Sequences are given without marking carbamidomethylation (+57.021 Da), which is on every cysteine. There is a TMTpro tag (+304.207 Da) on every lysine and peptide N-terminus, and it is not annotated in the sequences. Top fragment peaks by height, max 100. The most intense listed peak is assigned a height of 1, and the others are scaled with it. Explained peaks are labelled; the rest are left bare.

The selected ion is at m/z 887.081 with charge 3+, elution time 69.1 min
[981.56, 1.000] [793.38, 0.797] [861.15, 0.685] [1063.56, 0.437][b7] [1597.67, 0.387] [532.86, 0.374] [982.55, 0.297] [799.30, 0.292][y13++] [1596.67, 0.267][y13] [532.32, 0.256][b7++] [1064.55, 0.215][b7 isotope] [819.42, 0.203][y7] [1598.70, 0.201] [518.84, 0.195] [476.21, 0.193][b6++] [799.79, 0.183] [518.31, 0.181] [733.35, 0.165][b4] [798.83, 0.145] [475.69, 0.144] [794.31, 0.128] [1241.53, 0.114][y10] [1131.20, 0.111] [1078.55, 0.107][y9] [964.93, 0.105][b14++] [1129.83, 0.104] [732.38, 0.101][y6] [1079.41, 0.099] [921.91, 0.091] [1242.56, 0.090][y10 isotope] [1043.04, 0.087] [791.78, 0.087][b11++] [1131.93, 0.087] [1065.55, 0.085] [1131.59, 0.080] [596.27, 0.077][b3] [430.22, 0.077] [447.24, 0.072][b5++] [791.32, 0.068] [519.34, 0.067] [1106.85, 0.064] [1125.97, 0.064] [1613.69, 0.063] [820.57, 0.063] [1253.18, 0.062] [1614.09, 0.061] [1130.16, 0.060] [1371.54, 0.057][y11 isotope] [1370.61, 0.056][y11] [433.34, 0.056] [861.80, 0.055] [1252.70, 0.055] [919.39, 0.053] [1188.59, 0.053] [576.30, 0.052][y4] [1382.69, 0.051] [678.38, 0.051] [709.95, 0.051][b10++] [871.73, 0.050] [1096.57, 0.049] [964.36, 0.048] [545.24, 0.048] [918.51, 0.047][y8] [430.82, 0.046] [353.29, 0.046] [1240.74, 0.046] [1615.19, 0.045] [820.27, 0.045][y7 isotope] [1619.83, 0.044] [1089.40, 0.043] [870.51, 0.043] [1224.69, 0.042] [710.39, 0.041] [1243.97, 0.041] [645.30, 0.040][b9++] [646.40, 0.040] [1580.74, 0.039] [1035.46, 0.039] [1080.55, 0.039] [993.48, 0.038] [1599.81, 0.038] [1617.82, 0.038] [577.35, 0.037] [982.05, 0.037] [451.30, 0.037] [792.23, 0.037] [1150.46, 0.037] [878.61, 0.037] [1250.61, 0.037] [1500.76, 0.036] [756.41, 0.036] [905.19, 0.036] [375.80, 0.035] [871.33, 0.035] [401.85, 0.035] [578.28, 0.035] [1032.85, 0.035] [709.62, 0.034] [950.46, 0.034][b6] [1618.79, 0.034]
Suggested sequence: FGSHCGIPEEYCVSGVNTWR
Confidence: 99%
Modified residues: only the fixed ones
Formula: C110[13C]7H172N30[15N]2O35S2
Monoisotopic mass: 2658.2280 Da
Explained intensity: 28%
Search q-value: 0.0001
Protein's organism: Homo sapiens
Precursor neutral mass: 2658.221 Da
Residues the ladder does not order: F1-S3, P8-E9, G15-V16, N17-R20

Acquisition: Species: Homo sapiens. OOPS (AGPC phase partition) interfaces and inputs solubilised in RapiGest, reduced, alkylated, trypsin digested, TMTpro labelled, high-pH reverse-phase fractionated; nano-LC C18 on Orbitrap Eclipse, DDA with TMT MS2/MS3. Sample conditions: material: cultured cells; mixed conditions: mesothelioma patient-derived cell lines 7T, 8T, 13T and healthy primary control cells. Peptides were generated by digestion with trypsin. Fragmentation | CID. MS2 resolution: low (0.5 m/z tolerance).